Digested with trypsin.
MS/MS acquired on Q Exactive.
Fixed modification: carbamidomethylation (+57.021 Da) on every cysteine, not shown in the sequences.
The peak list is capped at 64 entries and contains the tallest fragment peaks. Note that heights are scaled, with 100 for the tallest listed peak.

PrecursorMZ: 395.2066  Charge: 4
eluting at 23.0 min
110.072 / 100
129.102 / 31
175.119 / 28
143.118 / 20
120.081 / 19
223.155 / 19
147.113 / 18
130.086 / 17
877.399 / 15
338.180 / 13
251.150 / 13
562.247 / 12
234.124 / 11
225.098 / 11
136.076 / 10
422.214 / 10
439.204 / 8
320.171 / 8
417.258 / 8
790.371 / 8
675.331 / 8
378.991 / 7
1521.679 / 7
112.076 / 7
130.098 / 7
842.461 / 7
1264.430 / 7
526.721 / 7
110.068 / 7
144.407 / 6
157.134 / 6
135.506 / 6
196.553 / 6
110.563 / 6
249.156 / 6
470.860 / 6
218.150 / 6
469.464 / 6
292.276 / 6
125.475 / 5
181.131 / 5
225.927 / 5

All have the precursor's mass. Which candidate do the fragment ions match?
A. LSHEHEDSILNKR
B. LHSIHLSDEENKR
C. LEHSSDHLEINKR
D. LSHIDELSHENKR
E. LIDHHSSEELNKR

LHSIHLSDEENKR, labeled B. Tally of matched b and y ions: 3 for A, 8 for B, 2 for C, 3 for D and 3 for E.

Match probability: 0.99
Assignments: 110.072 (H immonium), 175.119 (y1), 223.155 (a2), 225.098 (internal HS), 251.150 (b2), 320.171 (b3-18), 338.180 (b3), 417.258 (y3), 439.204 (y7(2+)), 675.331 (y5), 790.371 (y6), 877.399 (y7)